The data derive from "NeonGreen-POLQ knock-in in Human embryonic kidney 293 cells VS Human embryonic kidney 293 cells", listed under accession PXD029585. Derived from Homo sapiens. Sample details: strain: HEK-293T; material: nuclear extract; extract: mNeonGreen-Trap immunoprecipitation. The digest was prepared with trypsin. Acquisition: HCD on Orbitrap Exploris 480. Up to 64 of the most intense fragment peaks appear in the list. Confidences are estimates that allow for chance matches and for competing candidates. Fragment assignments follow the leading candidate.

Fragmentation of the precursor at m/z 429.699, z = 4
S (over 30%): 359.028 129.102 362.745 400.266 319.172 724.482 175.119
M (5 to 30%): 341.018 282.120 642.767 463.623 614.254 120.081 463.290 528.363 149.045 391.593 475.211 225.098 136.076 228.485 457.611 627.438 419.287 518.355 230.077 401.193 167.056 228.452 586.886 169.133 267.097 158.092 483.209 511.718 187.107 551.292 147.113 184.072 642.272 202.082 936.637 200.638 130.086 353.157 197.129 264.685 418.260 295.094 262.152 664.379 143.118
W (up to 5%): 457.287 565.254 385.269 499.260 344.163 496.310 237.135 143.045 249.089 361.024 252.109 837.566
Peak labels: 175.119 = y(1); 262.152 = y(2); 319.172 = y(3); 475.211 = b(8)++; 614.254 = b(10)++; 642.767 = b(11)++; 158.092 = y(1)-NH3; 120.081 = imm F; 136.076 = imm Y
Potential peptides:
- FDDRGRSDYDGIGSR	high, 90%
Elemental formula: C70H106N24O27
Bond coverage: 6 of 14
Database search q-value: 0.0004
Protein match: ATP-dependent RNA helicase DDX3X (DDX3X, O00571)
Location: 96-110
Species: Homo sapiens
Residues whose order the peaks leave open: F1-D8, Y9-D10
Further peaks fit a co-eluting peptide: NDVTNHVVLPVKPKR (4+), giving 230.077 = b(2); 400.266 = y(3); 528.363 = y(4); 724.482 = y(6); 837.566 = y(7); 936.637 = y(8)